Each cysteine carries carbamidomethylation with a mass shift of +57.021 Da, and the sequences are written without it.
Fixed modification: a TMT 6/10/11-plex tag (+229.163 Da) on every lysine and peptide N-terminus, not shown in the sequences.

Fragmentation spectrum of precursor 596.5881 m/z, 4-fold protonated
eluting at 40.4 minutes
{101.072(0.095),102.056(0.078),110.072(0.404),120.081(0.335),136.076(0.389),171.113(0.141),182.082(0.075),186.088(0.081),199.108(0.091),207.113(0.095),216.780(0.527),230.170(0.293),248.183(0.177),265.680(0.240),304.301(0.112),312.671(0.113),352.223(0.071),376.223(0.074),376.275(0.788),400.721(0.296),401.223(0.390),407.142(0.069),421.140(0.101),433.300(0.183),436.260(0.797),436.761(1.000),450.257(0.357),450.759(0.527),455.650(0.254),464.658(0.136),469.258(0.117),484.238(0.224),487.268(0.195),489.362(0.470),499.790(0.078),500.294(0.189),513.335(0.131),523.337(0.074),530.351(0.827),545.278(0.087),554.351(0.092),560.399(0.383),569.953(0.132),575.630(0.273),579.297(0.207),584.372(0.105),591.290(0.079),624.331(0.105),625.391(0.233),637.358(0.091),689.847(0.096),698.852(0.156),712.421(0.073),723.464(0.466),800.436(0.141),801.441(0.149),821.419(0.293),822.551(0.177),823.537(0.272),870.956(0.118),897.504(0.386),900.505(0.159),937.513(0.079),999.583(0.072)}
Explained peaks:
- y1+, 376.275
- y2+, 433.300
- y3+, 530.351
- y3++, 265.680
- b13++, 821.419
- b14++, 870.956
- b11-H2O++, 698.852
- immonium E, 102.056
- immonium H, 110.072
- tag ion, 230.170
Putative peptide: ISVTNEHSESTLNVLPGK, probability 90%
Modifications: only the fixed ones | Calculated mass: 2382.3160 Da | Precursor error: +3.0 ppm | Matched intensity: 22% | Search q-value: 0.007 | Source protein: Phosphatidylinositol 4-kinase alpha (Pi4ka, O08662) | Residues: 532-549 | Taxon: Rattus norvegicus

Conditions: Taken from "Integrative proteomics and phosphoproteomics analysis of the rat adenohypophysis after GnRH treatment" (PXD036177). The sample is from Rattus norvegicus. Conditions of this sample: material: adenohypophysis; multiplexed conditions: negative control and GnRH (gonadorelin) treated. The proteins had been digested by trypsin. Precursors were fragmented using HCD; instrument: Q Exactive HF.